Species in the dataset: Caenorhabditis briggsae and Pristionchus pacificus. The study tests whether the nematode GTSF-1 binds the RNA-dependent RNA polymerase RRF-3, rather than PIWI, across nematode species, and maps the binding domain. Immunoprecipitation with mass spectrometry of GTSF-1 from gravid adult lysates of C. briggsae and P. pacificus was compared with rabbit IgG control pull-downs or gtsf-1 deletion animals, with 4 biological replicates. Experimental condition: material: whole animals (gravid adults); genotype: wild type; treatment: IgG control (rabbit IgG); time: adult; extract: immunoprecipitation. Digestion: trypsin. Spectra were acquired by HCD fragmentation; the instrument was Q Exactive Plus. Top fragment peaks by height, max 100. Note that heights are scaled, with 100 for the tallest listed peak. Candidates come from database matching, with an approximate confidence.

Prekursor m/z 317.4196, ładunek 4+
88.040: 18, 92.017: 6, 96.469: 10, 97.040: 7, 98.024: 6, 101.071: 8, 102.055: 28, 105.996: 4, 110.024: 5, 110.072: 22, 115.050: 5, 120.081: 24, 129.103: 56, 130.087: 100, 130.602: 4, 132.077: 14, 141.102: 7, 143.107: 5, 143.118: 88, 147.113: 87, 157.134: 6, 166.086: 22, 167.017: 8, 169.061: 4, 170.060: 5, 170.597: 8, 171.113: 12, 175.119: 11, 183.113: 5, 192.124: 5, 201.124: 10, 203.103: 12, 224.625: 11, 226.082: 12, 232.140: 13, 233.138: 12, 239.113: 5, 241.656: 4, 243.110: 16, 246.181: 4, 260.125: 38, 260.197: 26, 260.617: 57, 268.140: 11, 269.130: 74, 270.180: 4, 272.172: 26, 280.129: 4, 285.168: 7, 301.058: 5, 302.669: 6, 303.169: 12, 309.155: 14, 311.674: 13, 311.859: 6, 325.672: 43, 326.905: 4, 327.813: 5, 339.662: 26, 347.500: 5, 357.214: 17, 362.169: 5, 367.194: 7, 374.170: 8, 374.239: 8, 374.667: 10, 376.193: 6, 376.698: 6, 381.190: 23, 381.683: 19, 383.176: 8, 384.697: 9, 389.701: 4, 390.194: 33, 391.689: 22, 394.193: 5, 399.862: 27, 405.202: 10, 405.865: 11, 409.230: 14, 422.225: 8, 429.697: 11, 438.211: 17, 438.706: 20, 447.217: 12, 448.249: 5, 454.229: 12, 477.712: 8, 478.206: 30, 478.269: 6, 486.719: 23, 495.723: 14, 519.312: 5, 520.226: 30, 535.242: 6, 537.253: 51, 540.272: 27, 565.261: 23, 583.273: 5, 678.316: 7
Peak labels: immonium D = 88.040 | a1 = 101.071 | immonium E = 102.055 | immonium H = 110.072 | y1-H2O = 129.103 | y1-NH3 = 130.087 | y2^2 = 130.602 | y1 = 147.113 | b3-NH3^2 = 203.103 | b4-H2O^2 = 260.125 | y2 = 260.197 | b4-NH3^2 = 260.617 | b2-NH3 = 268.140 | b4^2 = 269.130 | b2 = 285.168 | b5^2 = 325.672 | y3-NH3 = 357.214 | y3 = 374.239 | b6-H2O^2 = 381.190 | b6-NH3^2 = 381.683 | b6^2 = 390.194 | b3-NH3 = 405.202 | b3 = 422.225 | b7-H2O^2 = 438.211 | b7-NH3^2 = 438.706 | b7^2 = 447.217 | b8-NH3^2 = 495.723 | b4-NH3 = 520.226 | b4 = 537.253
Call: QRHDLENNLK [0.99]
Elemental formula: C52H87N19O18
Monoisotopic mass: 1265.6476 Da
Precursor mass error: +1.3 ppm
Share of listed intensity explained: 52%
Backbone bonds with an ion: 8 of 9
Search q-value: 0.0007
Neutral mass: 1265.649 Da
Order not shown by the fragments: Q1-R2